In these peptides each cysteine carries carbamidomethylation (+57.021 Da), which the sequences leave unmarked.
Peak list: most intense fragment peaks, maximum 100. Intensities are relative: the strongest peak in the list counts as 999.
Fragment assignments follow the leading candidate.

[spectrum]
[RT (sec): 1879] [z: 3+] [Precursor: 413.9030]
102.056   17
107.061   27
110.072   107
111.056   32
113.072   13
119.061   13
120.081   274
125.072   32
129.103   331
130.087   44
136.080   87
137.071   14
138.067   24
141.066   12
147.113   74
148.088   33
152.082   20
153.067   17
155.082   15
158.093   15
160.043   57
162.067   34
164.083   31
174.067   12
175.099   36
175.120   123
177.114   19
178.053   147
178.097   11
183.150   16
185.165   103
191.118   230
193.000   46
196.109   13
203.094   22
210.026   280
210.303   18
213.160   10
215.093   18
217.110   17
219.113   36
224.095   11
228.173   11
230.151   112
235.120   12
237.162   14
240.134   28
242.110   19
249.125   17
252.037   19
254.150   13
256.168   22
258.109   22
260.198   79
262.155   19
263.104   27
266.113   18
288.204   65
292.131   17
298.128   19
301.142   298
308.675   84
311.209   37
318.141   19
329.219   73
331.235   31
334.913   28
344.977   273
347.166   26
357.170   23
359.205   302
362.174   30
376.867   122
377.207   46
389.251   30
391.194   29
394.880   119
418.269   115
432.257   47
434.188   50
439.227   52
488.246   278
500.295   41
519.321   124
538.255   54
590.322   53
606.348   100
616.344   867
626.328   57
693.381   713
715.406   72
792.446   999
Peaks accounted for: [(792.446, "y8"), (616.344, "b6-H2O"), (693.381, "y7"), (129.103, "y1-H2O"), (120.081, "imm. F"), (191.118, "a2"), (519.321, "y5"), (418.269, "y4"), (230.151, "internal TK"), (606.348, "y6"), (308.675, "b6-H2O++"), (260.198, "y2"), (147.113, "y1"), (329.219, "internal TKV"), (130.087, "y1-NH3"), (311.209, "internal TKV-H2O"), (219.113, "b2"), (331.235, "y3"), (249.125, "internal FT"), (228.173, "internal KV")]
Putative IDs:
#1 AFTKVSSTSALK (prob. 0.99)
Elemental formula: C55H94N14O18
Monoisotopic mass: 1238.6871 Da
Precursor error: +0.1 ppm
Matched intensity: 53%
Source protein: Uncharacterized protein (CHLRE_02g093650v5, A8I9I9)
Residues: 24-35
Protein's organism: Chlamydomonas reinhardtii
Measured neutral mass: 1238.687 Da
Peptide ends: one end was not made by the enzyme
Stretches of unproven order: A1-F2, T3-K4

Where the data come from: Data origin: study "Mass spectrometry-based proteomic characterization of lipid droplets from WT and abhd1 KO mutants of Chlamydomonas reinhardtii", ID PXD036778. The sample was sourced from Chlamydomonas reinhardtii. Sample details: material: isolated lipid droplets; treatment: nitrogen starvation; genotype: wild type. Proteins were cut into peptides with trypsin. Mass spectrometer used: Q Exactive HF.